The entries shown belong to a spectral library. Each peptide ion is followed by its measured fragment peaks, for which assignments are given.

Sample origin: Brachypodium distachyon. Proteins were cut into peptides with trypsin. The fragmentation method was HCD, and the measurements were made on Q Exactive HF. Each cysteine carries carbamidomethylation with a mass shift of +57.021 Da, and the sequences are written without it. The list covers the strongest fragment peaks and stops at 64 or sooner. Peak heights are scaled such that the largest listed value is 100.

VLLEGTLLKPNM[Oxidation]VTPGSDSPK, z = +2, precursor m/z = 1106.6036
129.102 28 y1-H2O
147.113 14 y1
175.119 8
185.166 9 a2
213.160 29 b2
226.155 6 y2-H2O
243.135 7 int LE
244.166 46 y2
272.163 5
302.641 26
326.245 10 b3
331.197 48 y3
343.163 6 int TPGS
383.190 9
444.169 5 int PGSDS
446.224 7 y4
455.284 6 b4
496.277 10
514.287 8
533.260 8 y5
550.281 8
559.247 5
585.356 5 a6
590.287 6 y6
595.345 29 b6-H2O
599.379 5
609.358 7
613.351 20 b6
627.374 8
663.415 5
669.320 8 y7-H2O
681.418 7
687.332 100 y7
698.449 7 a7
708.427 36 b7-H2O
726.440 32 b7
740.460 5
788.377 23 y8
800.423 5 y15^2
821.512 10 b8-H2O
839.514 17 b8
879.438 7
887.445 7 y9
967.617 7 b9
1066.582 6
1074.602 49 precursor-CH4SO^2
1078.474 6
1097.568 5
1098.020 6
1181.579 55 y12-CH4SO
1183.564 8
1228.543 6 y12-NH3
1245.581 79 y12
1309.658 11
1373.669 25 y13
1422.748 9 y14-CH4SO
1424.842 5 b13
1461.857 7 b14-CH4SO
1486.739 10 y14
1487.746 12 y14 M+1
1525.847 12 b14
1757.838 5
1881.985 5 b18
1970.021 7
Confidence: high

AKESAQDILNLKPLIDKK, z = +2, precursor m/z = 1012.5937
112.506 6
112.562 5
129.102 52 y1-H2O
136.076 5
147.113 14 y1
175.119 14
200.139 16 b2
211.144 10 int PL
215.200 19
215.226 11
216.097 8
226.118 8
244.128 7 int DK
257.197 9 y2-H2O
275.208 63 y2
286.139 6
302.650 16
311.171 9 b3-H2O
324.227 6 int PLI
329.181 17 b3
390.235 33 y3
416.215 9 b4
428.210 5 int AQDI
439.256 13 int PLID
444.207 9
487.249 15 b5
503.317 10 y4
515.251 5
567.353 20 int PLIDK
615.311 12 b6
695.444 11 y6-H2O
713.455 100 y6
730.337 28 b7
841.557 26 y7
842.547 8
843.419 21 b8
848.503 8 y15^2
848.988 7
913.021 8 y16^2
939.541 13 b17^2
948.535 6
954.630 10 y8
956.495 19 b9
994.470 9
1003.575 9 precursor-H2O^2
1004.089 20 precursor-NH3^2
1068.688 20 y9
1069.671 12
1070.536 8 b10
1166.606 8 b11-NH3
1181.770 24 y10
1183.615 18 b11
1294.859 13 y11
1295.826 12
1311.732 29 b12
1409.880 16 y12
1410.865 10
1521.870 10 b14
1537.920 7 y13
1634.937 6 b15
1635.920 8
1695.976 6 y15
1749.967 16 b16
1751.931 5
Confidence: high

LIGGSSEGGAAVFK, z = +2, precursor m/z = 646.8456
110.072 8
115.087 4
120.081 17 F immonium
127.087 4
129.102 31 y1-H2O
130.087 9 y1-NH3
136.076 20
147.113 18 y1
155.082 6
157.097 36
157.134 11
159.092 4
169.098 4
171.077 6
171.113 4
173.129 10
175.119 21
185.128 6
189.087 5
198.087 5
199.107 4
199.181 100 a2
201.123 6
205.101 37
212.102 4
215.139 6
216.098 5
217.081 10
227.103 9
227.175 20 b2
233.096 41
244.166 5
247.107 4
283.143 4
284.196 5 b3
288.203 5
294.182 12 y2
302.640 12
302.680 4
304.132 39
315.168 5
460.285 5
464.283 5 y4
485.291 4
531.326 7
533.816 18
545.338 4
649.364 12 y7
659.386 11
660.374 8
674.275 4
759.432 4
774.415 12
778.401 6 y8
865.438 8 y9
875.457 42
952.466 5 y10
969.576 10
988.542 15
1009.500 4 y11
1048.488 4 y12-H2O
1059.582 22
1065.507 5
1066.503 47 y12
Confidence: high